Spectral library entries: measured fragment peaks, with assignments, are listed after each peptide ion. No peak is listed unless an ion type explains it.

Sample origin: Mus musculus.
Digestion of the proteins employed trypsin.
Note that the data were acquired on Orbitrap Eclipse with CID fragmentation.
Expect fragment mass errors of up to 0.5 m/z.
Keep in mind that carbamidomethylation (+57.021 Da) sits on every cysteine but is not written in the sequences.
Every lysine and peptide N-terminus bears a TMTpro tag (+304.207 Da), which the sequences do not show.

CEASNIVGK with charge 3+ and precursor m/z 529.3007
	304.4 4 "y3^2"
	424.9 6 "b5-H2O^2"
	433.9 8 "b5^2"
	451.4 8 "y1"
	452.4 2 "y1 13C"
	490.6 100 "b6^2"
	508.6 55 "y2"
	540.1 20 "b7^2"
	607.4 27 "y3"
	665.3 2 "b3"
	752.4 1 "b4"
	866.5 11 "b5"
	867.6 7 "b5 13C"
	979.4 4 "b6"
	980.5 3 "b6 13C"
Posterior probability: 0.99

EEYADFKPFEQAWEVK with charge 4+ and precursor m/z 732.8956
	451.4 39 "y1"
	452.5 5 "y1 13C"
	550.5 38 "y2"
	679.5 19 "y3"
	680.5 4 "y3 13C"
	719.7 14 "y9^2"
	746.7 100 "b7^2"
	797.4 2 "b4"
	865.5 9 "y4"
	866.6 4 "y4 13C"
	868.7 5 "b9^2"
	912.5 3 "b5"
	913.4 1 "b5 13C"
	933.0 6 "b10^2"
	997.0 9 "b11^2"
	1032.4 22 "b12^2"
	1126.0 9 "b13^2"
Posterior probability: 0.99

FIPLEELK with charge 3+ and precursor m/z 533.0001
	282.8 2 "y2^2"
	347.3 3 "y3^2"
	388.4 7 "b4^2"
	411.9 3 "y4^2"
	451.4 100 "y1"
	452.9 22 "b5^2"
	508.6 9 "b6-H2O^2 or y6-NH3^2"
	564.5 21 "y2"
	565.5 33 "b2"
	574.1 73 "b7^2"
	693.5 6 "y3"
	775.5 8 "b4"
	776.6 1 "b4 13C"
	904.5 6 "b5"
	905.5 2 "b5 13C"
	1033.5 14 "b6"
	1034.6 2 "b6 13C"
Posterior probability: 0.99

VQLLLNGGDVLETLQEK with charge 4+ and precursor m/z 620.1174
	451.3 100 "y1"
	452.5 22 "y1 13C"
	532.3 7 "b2"
	580.5 46 "y2"
	645.3 31 "b3"
	646.5 10 "b3 13C"
	648.5 49 "b10-H2O^2"
	657.8 16 "b10^2"
	704.9 52 "b11-H2O^2"
	708.4 41 "y3"
	709.4 8 "y3 13C"
	718.4 9 "y10^2"
	747.1 29 "y11^2"
	778.7 9 "b12^2"
	804.2 71 "y12^2"
	829.3 16 "b13^2"
	860.7 27 "y13^2"
	871.6 7 "b5"
Posterior probability: 0.99

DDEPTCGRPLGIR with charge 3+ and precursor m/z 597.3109
	175.0 3 "y1"
	420.3 9 "b1"
	535.3 53 "b2"
	555.3 20 "y5"
	563.9 96 "y10^2"
	618.3 5 "b8^2"
	619.4 22 "y11-H2O^2"
	628.4 100 "y11^2"
	664.4 48 "b3"
	685.9 30 "y12^2"
	723.5 4 "b10^2"
	751.7 19 "b11^2"
	808.5 42 "b12^2"
	862.5 4 "b5"
Posterior probability: 0.99

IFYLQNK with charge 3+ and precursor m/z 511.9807
	347.4 36 "y3^2"
	364.8 12 "b3^2"
	403.9 12 "y4^2"
	418.3 3 "b1"
	421.4 100 "b4^2"
	451.5 38 "y1"
	485.5 34 "y5^2 or b5^2"
	542.7 31 "b6^2"
	548.3 10 "y2-NH3 or b2-NH3"
	565.6 96 "y2 or b2"
	676.4 14 "y3-NH3"
	677.5 2 "y3-NH3 13C"
	693.5 15 "y3"
	694.5 2 "y3 13C"
	728.5 74 "b3"
	729.6 12 "b3 13C"
	841.6 48 "b4"
	842.7 10 "b4 13C"
	969.7 8 "y5 or b5"
Posterior probability: 0.95